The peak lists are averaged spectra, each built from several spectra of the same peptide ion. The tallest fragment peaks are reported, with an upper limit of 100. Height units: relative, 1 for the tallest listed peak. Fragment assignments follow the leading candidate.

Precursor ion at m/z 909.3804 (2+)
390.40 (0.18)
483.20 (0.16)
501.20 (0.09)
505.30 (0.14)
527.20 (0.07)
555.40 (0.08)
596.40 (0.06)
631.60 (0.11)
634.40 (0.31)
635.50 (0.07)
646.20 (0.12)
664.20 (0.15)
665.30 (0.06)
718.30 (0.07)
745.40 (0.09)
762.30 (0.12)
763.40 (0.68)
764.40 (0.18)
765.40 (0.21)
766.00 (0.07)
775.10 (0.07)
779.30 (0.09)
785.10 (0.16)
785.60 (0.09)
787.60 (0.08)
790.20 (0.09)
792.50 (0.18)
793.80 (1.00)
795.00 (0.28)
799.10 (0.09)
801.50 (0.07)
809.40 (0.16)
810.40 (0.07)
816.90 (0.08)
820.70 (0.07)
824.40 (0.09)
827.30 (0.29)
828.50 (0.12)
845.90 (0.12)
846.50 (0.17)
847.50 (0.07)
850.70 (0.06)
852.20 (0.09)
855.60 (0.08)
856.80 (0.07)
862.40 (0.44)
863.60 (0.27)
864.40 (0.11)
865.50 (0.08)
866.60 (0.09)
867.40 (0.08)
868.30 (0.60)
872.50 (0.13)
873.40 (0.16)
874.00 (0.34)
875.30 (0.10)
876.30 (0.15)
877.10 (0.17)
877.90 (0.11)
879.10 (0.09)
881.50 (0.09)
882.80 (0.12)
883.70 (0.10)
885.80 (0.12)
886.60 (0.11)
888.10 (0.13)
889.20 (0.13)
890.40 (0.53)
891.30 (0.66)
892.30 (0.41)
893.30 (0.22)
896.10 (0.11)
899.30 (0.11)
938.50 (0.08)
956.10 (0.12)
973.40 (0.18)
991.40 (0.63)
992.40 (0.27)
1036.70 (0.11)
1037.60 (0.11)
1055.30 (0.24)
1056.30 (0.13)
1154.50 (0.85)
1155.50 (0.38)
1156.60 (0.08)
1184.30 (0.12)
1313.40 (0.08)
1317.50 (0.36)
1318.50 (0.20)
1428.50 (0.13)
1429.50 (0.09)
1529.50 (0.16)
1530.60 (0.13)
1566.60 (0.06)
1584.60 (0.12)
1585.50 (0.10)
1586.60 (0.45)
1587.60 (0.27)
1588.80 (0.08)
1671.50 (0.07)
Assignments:
390.40,y4
483.20,b5-H2O
501.20,b5
505.30,y5
634.40,y6
635.50,y6 isotope
646.20,b6-H2O
664.20,b6
665.30,b6 isotope
745.40,y7-H2O
763.40,y7
764.40,y7 isotope
765.40,y13^2+
793.80,y14^2+
809.40,b7-H2O
810.40,b7-H2O isotope
827.30,b7
862.40,y8
863.60,y8 isotope
874.00,y15^2+
973.40,y9-H2O
991.40,y9
992.40,y9 isotope
1055.30,b9
1056.30,b9 isotope
1154.50,y10
1155.50,y10 isotope
1184.30,b10
1313.40,b11
1317.50,y11
1318.50,y11 isotope
1428.50,b12
1429.50,b12 isotope
1529.50,y13
1530.60,y13 isotope
1566.60,b14-H2O
1584.60,b14
1585.50,b14 isotope
1586.60,y14
1587.60,y14 isotope
1671.50,b15
Proposed peptides:
1. AC[Carbamidomethyl]GPDYYEVEEDGVSK (prob. 99%)
Mods: carbamidomethylation on C2; Explained intensity: 55%; Backbone bonds with an ion: 13 of 15

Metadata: The sample is from Rattus norvegicus. Fragmentation = CID. Low-resolution MS/MS; allow 0.5 m/z on fragment masses.